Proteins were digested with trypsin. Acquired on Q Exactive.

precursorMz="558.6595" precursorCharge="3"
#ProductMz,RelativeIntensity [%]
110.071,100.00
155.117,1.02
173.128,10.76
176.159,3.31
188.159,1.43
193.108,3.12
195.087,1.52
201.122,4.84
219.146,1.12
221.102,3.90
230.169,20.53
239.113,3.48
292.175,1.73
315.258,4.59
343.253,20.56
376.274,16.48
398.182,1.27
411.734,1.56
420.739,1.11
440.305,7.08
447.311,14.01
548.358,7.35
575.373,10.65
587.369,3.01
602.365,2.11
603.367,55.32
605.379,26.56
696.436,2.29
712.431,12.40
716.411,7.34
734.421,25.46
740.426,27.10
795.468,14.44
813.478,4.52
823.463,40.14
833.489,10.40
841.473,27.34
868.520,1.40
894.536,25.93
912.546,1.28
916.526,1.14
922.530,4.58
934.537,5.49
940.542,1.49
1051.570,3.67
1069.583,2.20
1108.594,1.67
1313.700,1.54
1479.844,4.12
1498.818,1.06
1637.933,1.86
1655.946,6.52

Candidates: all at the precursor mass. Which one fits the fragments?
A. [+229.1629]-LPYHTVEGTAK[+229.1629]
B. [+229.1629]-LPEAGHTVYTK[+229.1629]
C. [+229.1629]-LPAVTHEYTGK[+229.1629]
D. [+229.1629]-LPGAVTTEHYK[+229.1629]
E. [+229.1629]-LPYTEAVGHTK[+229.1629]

A, peptide [+229.1629]-LPYHTVEGTAK[+229.1629]. A count of matched b and y ions gives 14 for A, 3 for B, 3 for C, 3 for D and 4 for E.

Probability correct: 99%
Assigned peaks:
y1: 376.27
y2: 447.31
y3: 548.36
y4: 605.38
y5: 734.42
y6: 833.49
y7: 934.54
b1: 343.25
b2: 440.31
b3: 603.37
b4: 740.43
b5: 841.47
b6: 940.54
b7: 1069.58
y4-H2O: 587.37
y5-H2O: 716.41
y7-H2O: 916.53
y10-H2O: 1313.70
b5-H2O: 823.46
b6-H2O: 922.53
b7-H2O: 1051.57
b8-H2O: 1108.59
a1: 315.26
a3: 575.37
a4: 712.43
a5: 813.48
a6: 912.55
int(TV-CO): 173.13
int(TV): 201.12
int(HT-H2O): 221.10
int(HT): 239.11
int(PYH): 398.18
imm. H: 110.07
tag ion: 230.17